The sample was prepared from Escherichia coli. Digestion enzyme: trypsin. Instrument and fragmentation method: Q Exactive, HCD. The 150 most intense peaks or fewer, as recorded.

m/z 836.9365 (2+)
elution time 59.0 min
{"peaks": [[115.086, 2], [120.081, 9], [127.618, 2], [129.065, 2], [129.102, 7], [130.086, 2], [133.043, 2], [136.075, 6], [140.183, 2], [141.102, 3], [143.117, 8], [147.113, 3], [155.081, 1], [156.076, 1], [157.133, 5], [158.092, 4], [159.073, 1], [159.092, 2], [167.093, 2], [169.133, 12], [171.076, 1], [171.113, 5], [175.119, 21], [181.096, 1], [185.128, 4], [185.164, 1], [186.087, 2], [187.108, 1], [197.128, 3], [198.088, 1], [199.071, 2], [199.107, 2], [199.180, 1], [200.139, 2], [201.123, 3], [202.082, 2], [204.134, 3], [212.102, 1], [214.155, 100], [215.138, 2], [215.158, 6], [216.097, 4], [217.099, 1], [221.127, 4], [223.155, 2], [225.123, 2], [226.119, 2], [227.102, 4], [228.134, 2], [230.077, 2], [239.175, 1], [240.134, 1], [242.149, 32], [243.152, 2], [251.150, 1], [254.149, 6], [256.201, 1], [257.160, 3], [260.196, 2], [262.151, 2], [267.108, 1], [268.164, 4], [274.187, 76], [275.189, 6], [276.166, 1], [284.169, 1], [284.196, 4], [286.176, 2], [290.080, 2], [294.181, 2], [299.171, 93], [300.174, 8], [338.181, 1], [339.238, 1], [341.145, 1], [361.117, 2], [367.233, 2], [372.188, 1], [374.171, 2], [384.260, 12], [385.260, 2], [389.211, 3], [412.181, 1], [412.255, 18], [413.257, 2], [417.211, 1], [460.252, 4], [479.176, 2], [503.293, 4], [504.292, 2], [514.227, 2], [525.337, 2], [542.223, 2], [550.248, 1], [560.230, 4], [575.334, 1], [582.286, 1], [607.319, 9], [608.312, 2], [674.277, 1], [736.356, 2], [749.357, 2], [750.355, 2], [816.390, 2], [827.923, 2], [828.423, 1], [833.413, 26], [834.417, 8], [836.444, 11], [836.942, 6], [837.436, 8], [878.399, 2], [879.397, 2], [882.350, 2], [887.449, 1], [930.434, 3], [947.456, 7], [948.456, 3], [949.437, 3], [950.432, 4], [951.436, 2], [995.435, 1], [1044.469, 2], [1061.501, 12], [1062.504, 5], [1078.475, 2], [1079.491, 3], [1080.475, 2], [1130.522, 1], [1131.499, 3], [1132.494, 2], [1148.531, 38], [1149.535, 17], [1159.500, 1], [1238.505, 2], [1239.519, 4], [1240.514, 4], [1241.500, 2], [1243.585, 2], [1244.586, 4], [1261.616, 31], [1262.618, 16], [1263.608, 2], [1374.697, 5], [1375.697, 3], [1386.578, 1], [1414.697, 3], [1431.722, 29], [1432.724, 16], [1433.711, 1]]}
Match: [Carbamidomethyl]-AIGIISNNPEFADVR (fairly confident, 85%); none of these (doubtful, 15%)
Modifications: carbamidomethylation on the N-terminus | Molecular formula: C73H117N21O24 | Monoisotopic mass: 1671.8580 Da | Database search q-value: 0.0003 | Precursor neutral mass: 1671.858 Da | Order taken from the database: none
Fragment matches:
- immonium F, 120.08
- b1, 129.07
- IG-28 internal, 143.12
- y1-17, 158.09
- IG internal, 171.11
- y1, 175.12
- PE-28 internal, 199.11
- IS internal, 201.12
- SN internal, 202.08
- NP internal, 212.10
- a2, 214.16
- a2 13C, 215.16
- PE internal, 227.10
- b2, 242.15
- b2 13C, 243.15
- y2-17, 257.16
- y2, 274.19
- y2 13C, 275.19
- IGI internal, 284.20
- b3, 299.17
- b3 13C, 300.17
- NPE internal, 341.15
- y3-17, 372.19
- PEF internal, 374.17
- a4, 384.26
- a4 13C, 385.26
- y3, 389.21
- b4, 412.26
- b4 13C, 413.26
- y7^2, 417.21
- y4, 460.25
- b5, 525.34
- PEFAD internal, 560.23
- y5, 607.32
- y6, 736.36
- y7-17, 816.39
- parent-18^2, 827.92
- parent-18^2 13C, 828.42
- y7, 833.41
- y7 13C, 834.42
- y8-17, 930.43
- y8, 947.46
- y8 13C, 948.46
- y9-17, 1044.47
- y9, 1061.50
- y9 13C, 1062.50
- y10-18, 1130.52
- y10-17, 1131.50
- y10-17 13C, 1132.49
- y10, 1148.53
- y10 13C, 1149.54
- y11-17, 1244.59
- y11, 1261.62
- y11 13C, 1262.62
- y12, 1374.70
- y12 13C, 1375.70
- y13-17, 1414.70
- y13, 1431.72
- y13 13C, 1432.72